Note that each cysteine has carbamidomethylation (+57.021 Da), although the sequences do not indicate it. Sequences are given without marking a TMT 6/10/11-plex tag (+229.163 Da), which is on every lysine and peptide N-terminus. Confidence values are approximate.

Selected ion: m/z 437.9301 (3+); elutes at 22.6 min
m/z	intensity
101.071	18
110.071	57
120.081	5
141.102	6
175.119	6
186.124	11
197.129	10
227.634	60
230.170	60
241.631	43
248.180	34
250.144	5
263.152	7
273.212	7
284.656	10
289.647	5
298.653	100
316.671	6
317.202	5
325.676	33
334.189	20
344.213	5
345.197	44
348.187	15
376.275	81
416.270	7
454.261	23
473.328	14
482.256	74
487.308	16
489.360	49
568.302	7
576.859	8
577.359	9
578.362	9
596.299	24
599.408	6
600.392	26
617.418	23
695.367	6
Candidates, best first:
1. DHNVQIK: 99%
Modifications: only the fixed ones
Molecular formula: C52[13C]8H100N14[15N]2O16
Explained intensity: 70%
Protein match: Vigilin (HDLBP, A0A669EMQ2)
Protein positions: 905-911
Taxon: Oreochromis niloticus
Residues whose order the peaks leave open: none
Matched peaks:
298.653: b3²⁺
376.275: y1
482.256: b2
230.170: cleaved tag
110.071: immonium H
489.360: y2
345.197: b1
241.631: b2²⁺
600.392: y3-NH3
596.299: b3
617.418: y3
454.261: a2
101.071: immonium Q
348.187: b4²⁺
568.302: a3
695.367: b4
599.408: y3-H2O
289.647: b3-H2O²⁺
317.202: a1

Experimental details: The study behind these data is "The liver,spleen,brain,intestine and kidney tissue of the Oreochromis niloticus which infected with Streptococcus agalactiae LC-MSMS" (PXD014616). The sample derives from Oreochromis niloticus niloticus. Experimental condition: fraction: 10. Digestion of the proteins employed trypsin. MS/MS on Q Exactive, fragmentation by HCD.